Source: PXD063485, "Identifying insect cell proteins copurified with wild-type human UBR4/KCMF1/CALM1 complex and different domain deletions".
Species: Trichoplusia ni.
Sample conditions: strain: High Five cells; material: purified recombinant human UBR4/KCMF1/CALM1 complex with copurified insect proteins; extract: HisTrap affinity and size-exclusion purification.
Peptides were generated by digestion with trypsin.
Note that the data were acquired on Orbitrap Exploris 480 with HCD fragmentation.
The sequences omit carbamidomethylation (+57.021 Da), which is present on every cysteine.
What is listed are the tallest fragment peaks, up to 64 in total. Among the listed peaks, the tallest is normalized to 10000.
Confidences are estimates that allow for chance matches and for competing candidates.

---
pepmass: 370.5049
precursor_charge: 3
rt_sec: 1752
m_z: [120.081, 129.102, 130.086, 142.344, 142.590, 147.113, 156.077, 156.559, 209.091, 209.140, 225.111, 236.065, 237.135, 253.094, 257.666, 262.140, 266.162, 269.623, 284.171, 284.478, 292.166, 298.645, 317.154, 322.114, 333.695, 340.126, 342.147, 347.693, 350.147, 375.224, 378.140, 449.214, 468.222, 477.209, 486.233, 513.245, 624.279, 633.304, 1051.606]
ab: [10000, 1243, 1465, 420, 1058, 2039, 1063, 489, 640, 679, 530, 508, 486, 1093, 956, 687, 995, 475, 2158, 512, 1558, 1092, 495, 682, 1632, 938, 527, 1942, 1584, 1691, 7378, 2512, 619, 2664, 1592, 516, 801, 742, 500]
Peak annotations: 120.081: Imm-F | 129.102: y1-H2O | 130.086: y1-NH3 | 142.590: y2++ | 147.113: y1 | 209.140: internal-HV-CO | 237.135: internal-HV | 253.094: internal-DH | 266.162: y2-H2O | 284.171: y2 | 317.154: y5++ | 322.114: internal-SDH-H2O | 340.126: internal-SDH | 350.147: a3 | 378.140: b3 | 449.214: a4 | 468.222: y4-H2O | 477.209: b4 | 486.233: y4 | 513.245: internal-EHVF | 624.279: b5 | 633.304: y5
Possible identities:
* [-17.0265]-QEHVFSDHK	0.99
Mods: cyclisation to pyroglutamate on the N-terminus
Elemental formula: C49H68N14O16
Monoisotopic mass: 1108.4938 Da
Precursor error: -0.8 ppm
Matched intensity: 73%
Cleavages seen: 5 of 8
Protein match: GATOR2 complex protein WDR24 (LOC113502209, A0A7E5WFI7)
Measured neutral mass: 1108.493 Da